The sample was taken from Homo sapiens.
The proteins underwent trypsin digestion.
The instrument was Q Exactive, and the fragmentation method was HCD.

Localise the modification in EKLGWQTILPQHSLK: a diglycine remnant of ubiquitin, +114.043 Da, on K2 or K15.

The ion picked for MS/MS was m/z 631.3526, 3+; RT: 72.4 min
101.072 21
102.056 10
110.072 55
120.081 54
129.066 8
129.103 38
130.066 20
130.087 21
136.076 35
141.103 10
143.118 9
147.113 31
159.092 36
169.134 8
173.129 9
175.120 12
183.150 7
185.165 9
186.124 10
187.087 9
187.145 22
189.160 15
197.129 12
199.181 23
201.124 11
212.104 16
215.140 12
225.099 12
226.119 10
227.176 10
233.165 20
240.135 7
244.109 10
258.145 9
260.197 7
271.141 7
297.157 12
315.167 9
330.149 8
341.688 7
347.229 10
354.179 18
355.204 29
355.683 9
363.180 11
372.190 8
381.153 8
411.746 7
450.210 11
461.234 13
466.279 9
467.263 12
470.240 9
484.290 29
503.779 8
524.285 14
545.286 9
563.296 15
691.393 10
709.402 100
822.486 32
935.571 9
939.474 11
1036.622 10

Position of the modification: K2. Written out: EK[+114.0429]LGWQTILPQHSLK. Looking at y1 at 147.113, y6 at 709.402 and y7 at 822.486, the match is with K2, not with K15.

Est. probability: 99%
Assigned peaks:
  709.402 y6
  110.072 immonium H
  129.103 y1-H2O
  159.092 immonium W
  822.486 y7
  147.113 y1
  355.204 y6²⁺
  484.290 y4
  199.181 int IL-CO
  187.145 int TI-CO
  130.087 y1-NH3
  101.072 immonium Q
  354.179 b2-H2O
  563.296 int PQHSL
  524.285 b4-H2O
  467.263 b3-H2O
  197.129 int TI-H2O
  215.140 int TI
  225.099 int HS
  363.180 int PQH
  450.210 int PQHS
  201.124 int SL
  939.474 b7-H2O
  1036.622 y9
  244.109 int GW
  227.176 int IL
  691.393 y6-H2O
  102.056 a1
  226.119 int PQ
  347.229 y3
  173.129 int SL-CO
  470.240 b7-H2O²⁺
  935.571 y8
  355.683 b5-H2O²⁺
  466.279 y4-H2O
  372.190 b2
  411.746 y7²⁺
  260.197 y2